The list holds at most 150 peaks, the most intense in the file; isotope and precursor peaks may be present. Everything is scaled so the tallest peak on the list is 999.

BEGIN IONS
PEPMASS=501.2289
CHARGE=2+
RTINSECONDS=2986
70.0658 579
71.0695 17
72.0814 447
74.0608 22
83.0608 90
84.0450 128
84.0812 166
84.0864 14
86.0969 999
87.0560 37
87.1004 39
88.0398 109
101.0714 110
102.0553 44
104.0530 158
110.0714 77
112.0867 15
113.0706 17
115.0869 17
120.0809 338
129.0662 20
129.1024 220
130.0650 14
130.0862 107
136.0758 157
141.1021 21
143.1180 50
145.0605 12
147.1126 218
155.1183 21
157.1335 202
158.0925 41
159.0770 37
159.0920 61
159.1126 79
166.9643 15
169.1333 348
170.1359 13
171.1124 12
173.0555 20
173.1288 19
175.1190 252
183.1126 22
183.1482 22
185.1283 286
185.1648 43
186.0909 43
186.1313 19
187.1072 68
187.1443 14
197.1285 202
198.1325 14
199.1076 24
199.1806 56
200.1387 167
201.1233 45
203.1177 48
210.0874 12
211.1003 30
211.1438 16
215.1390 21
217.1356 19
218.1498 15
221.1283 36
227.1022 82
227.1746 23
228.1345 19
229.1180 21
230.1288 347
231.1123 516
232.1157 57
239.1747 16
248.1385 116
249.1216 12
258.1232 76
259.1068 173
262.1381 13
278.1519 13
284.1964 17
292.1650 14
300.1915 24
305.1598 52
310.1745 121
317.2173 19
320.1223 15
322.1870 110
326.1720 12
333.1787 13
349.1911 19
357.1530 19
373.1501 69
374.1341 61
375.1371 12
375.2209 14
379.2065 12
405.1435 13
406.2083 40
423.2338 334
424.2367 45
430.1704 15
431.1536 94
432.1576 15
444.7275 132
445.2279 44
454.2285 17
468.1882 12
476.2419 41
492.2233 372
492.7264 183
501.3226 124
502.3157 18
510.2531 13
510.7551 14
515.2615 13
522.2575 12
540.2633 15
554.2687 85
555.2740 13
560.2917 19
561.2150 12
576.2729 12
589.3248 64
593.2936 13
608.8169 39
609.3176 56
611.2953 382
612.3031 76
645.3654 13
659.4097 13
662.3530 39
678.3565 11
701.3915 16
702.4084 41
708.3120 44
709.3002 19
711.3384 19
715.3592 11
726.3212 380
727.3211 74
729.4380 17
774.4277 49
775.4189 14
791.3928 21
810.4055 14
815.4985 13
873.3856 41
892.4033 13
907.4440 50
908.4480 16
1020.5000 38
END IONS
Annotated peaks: 74.0608 immonium T, 84.0450 immonium Q-17, 88.0398 immonium D, 101.0714 a1, 104.0530 immonium M, 112.0867 immonium R-17, 120.0809 immonium F, 158.0925 y1-17, 175.1190 y1, 248.1385 a2, 258.1232 b2-18, 259.1068 b2-17, 305.1598 y2-17, 320.1223 int. FDG, 322.1870 y2, 373.1501 b3-18, 374.1341 b3-17, 375.1371 b3-17 isotope, 405.1435 int. DGMT, 406.2083 y3-17, 423.2338 y3, 424.2367 y3 isotope, 430.1704 b4-18, 431.1536 b4-17, 432.1576 b4-17 isotope, 492.2233 parent-18^2+, 492.7264 parent-18^2+ isotope, 554.2687 y4, 555.2740 y4 isotope, 561.2150 b5-18, 611.2953 y5, 612.3031 y5 isotope, 708.3120 y6-18, 709.3002 y6-17, 726.3212 y6, 727.3211 y6 isotope, 873.3856 y7
Call: QFDGMTFR
Conf.: high, 99%
Other possibilities: none found
Modifications: none
Chemical formula: C44H64N12O13S
Calculated mass: 1000.4437 Da
Precursor error: -0.4 ppm
Intensity explained: 34%
Backbone bonds with an ion: 7 of 7

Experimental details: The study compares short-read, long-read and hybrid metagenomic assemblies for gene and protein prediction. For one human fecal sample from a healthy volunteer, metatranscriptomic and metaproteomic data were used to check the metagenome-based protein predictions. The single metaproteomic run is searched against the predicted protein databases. Sample details: organism: human gut metagenome; material: feces; clinical group: healthy; extract: protein fraction from sequential DNA/RNA/protein extraction, in-gel tryptic digest. The digest was prepared with trypsin. MS used: Q Exactive HF.